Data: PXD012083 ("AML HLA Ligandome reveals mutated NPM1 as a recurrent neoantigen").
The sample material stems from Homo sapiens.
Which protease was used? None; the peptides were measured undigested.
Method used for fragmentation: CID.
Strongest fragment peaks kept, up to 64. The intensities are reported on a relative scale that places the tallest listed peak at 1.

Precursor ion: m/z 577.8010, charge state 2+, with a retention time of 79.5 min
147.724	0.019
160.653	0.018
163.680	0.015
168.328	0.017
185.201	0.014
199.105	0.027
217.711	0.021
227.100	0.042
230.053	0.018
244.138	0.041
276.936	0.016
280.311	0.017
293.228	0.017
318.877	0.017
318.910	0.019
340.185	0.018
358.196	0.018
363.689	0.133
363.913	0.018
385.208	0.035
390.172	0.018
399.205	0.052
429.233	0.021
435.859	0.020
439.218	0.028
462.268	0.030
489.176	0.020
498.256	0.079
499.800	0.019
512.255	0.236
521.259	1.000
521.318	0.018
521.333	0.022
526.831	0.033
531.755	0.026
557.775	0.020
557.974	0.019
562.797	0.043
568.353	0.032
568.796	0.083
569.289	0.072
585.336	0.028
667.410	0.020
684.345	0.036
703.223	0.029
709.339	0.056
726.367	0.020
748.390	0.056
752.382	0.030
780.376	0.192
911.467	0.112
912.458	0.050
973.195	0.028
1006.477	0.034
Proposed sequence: SRYYRAPEI
Certainty: 60%
Other possibilities: SRYYRAPEL, probability 35%
Peak assignments for the first candidate:
358.196: y3
429.233: y4
585.336: y5
748.390: y6
911.467: y7
244.138: b2
726.367: b5
363.689: b5^2
399.205: b6^2
512.255: b8^2
340.185: y3-H2O
390.172: b3-NH3
709.339: b5-NH3
780.376: b6-NH3
439.218: b7-NH3^2
1006.477: b8-NH3
568.796: parent-H2O^2
569.289: parent-NH3^2